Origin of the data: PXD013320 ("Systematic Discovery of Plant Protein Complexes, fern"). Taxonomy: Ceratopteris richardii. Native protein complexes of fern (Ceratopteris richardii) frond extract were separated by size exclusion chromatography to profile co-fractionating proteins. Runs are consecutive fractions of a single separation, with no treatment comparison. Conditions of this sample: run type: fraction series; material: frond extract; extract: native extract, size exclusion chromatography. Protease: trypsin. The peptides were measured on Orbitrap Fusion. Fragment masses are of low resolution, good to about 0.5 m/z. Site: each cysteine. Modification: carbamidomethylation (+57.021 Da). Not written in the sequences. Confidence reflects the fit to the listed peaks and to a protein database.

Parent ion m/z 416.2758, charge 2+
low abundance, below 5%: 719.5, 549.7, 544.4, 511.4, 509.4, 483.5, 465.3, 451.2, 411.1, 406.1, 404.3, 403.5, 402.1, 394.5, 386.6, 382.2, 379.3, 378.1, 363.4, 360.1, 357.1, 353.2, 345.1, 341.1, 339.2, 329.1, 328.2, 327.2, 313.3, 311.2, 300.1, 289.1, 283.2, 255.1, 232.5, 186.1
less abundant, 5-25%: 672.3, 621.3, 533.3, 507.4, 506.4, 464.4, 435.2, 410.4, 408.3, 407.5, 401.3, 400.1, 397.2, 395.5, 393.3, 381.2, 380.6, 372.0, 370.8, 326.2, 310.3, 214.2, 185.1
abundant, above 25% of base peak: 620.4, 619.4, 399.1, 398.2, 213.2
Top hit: LVLAFLR (0.50); or IVLAFIR (0.50)
The I/L forms fit the peaks equally well.
Observed mass: 830.537 Da
What each peak is, assuming the first:
  185.1 a2
  213.2 b2
  326.2 b3
  397.2 b4
  407.5 p-H2O^2
  435.2 y3
  506.4 y4
  544.4 b5
  619.4 y5
  620.4 y5 M+1